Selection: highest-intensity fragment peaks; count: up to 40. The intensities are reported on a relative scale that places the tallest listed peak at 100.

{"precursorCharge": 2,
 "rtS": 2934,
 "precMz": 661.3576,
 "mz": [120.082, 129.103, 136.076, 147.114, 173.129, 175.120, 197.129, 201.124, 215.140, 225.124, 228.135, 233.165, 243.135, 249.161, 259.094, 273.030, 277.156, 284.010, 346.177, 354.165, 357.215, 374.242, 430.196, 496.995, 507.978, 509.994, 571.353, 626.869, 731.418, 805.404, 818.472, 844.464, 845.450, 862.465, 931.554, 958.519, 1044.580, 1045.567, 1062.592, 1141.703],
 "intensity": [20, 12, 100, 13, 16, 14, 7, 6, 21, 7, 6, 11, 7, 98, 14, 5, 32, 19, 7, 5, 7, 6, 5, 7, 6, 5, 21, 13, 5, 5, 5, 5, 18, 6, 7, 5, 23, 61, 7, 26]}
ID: YISLN[Deamidated]DLQQVK
Reliability: 50%
Other possibilities: YISLNDLQ[Deamidated]QVK 45%
Organism: Homo sapiens
Neutral mass: 1320.701 Da
Explained peaks, assuming the first:
imm Y 136.076
a2 249.161
y9 1045.567
b2 277.156
y7 845.450
int. IS-CO 173.129
y1 147.114
y1-H2O 129.103
b3-H2O 346.177
y3-NH3 357.215
int. IS 201.124
y3 374.242
int. QV 228.135
y8 958.519

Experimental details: The sample comes from Homo sapiens. Protease for the digest: trypsin. The method of fragmentation was HCD.